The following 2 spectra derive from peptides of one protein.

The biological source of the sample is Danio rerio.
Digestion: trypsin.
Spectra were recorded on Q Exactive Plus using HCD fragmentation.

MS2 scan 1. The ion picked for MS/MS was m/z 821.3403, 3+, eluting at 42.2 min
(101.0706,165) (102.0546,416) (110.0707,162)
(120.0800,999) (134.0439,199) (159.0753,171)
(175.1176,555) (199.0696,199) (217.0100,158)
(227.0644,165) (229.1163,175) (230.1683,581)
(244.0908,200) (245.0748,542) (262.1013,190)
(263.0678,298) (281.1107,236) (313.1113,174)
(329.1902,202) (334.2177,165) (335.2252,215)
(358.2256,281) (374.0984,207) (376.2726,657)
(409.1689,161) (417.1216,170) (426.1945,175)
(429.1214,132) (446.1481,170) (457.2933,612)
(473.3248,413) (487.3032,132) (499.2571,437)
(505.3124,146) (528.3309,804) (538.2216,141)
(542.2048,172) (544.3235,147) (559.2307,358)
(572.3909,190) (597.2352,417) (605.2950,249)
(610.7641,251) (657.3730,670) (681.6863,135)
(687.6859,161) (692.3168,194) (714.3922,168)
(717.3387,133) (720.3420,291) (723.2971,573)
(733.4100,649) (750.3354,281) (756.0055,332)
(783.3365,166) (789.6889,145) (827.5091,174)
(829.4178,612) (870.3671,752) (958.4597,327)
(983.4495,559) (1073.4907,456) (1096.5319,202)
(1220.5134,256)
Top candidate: [TMT6plex]-QVAEGDEDM[Oxidation]VEDLELS[Phospho]DQD, 99%
Annotation: b3+ 528.3309, b4+ 657.3730, b2+ 457.2933, b6+ 829.4178, intact tag 230.1683, y2-NH3+ 245.0748, b8+ 1073.4907, imm E 102.0546, y5-H3PO4+ 559.2307, b7+ 958.4597, b1+ 358.2256, b9+ 1220.5134, y2-H2O+ 244.0908, y1+ 134.0439, y2+ 262.1013, y4-H3PO4+ 446.1481, int(GDED) 417.1216, b5+ 714.3922, imm Q 101.0706

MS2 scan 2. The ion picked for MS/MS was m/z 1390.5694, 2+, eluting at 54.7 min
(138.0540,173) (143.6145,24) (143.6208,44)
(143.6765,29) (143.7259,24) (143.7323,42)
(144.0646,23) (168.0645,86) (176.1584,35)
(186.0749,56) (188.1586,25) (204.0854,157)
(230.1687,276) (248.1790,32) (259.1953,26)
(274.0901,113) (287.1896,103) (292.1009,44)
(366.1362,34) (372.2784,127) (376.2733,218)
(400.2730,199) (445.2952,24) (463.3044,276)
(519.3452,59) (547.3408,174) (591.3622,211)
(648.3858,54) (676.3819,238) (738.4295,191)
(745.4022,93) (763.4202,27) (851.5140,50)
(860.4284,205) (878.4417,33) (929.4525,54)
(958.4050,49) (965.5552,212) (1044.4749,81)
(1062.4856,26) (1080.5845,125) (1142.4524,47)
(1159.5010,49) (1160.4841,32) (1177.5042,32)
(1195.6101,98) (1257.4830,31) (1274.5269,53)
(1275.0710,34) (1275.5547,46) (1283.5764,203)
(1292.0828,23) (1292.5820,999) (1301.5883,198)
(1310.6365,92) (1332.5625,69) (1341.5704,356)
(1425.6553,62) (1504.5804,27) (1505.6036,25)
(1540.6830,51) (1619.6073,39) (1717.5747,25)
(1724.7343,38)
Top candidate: [TMT6plex]-GLFES[Phospho]DS[Phospho]DDDDDDNLFQSK[TMT6plex], 99%
Annotation: precursor-H3PO4++ 1341.5704, intact tag 230.1687, y2+ 463.3044, b4+ 676.3819, y1+ 376.2733, y6+ 965.5552, y3+ 591.3622, b6-H3PO4+ 860.4284, b2+ 400.2730, y4+ 738.4295, b3+ 547.3408, a2+ 372.2784, y7+ 1080.5845, b1+ 287.1896, y8+ 1195.6101, b5-H3PO4+ 745.4022, y9+ 1310.6365, y10+ 1425.6553, a3+ 519.3452, a4+ 648.3858, y11+ 1540.6830, y5+ 851.5140, b6+ 958.4050, b8-H3PO4+ 1142.4524, y13-H3PO4+ 1724.7343, b9-H3PO4+ 1257.4830, a1+ 259.1953, b13-H3PO4+ 1717.5747, y2-H2O+ 445.2952

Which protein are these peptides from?
NOC2-like nucleolar-associated transcriptional repressor (noc2l, F1QFC4).

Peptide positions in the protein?
GLFESDSDDDDDDNLFQSK (663-681), QVAEGDEDMVEDLELSDQD (734-752).

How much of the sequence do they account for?
5%, that is 38 of 752 residues.